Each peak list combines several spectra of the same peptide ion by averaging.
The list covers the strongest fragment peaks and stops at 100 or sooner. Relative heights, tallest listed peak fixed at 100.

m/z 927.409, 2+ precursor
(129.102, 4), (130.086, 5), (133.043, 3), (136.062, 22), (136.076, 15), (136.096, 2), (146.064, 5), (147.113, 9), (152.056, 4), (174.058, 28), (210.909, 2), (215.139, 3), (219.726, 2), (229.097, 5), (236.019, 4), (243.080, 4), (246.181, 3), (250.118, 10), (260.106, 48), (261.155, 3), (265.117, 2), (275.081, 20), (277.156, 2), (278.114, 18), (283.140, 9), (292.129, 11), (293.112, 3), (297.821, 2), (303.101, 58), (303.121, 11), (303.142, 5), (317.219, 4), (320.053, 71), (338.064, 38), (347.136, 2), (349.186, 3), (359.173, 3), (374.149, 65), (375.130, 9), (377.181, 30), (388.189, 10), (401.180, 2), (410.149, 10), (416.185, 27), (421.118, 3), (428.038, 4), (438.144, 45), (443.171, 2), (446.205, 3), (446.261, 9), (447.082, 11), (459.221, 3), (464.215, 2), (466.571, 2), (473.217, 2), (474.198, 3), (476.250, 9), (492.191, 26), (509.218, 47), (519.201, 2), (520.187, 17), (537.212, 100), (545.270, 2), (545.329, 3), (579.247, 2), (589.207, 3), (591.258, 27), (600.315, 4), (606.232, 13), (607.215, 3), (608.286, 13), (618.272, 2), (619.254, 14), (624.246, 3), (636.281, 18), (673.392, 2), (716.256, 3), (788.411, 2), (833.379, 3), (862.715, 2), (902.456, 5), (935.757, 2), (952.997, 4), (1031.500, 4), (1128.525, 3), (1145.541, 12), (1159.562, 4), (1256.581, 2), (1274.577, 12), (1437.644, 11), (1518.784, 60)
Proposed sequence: [+42.0106]-MEIYEN[+0.9840]ENDQVEAVK (99%)
Modified residues: acetylation on the N-terminus and deamidation on N6 | Chemical formula: C78H120N18O32S | Cleavages seen: 13 of 14 | From protein: Ancillary SecYEG translocon subunit (yfgM, P76576) | Residues: 1-15 | Residues whose order the peaks leave open: E5-N6
Peaks accounted for: y1 147.113, y2 246.181, y3 317.219, y4 446.261, y5 545.329, y6 673.392, y7 788.411, y8 902.456, y9 1031.500, b1 174.058, b2 303.101, b3 416.185, b4 579.247, y1-H2O 129.102, y1-NH3 130.086, y10-H2O 1128.525, a1 146.064, a3 388.189, imm. Y 136.076

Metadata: In terms of species, the sample is from Escherichia coli. Dissociation method: HCD.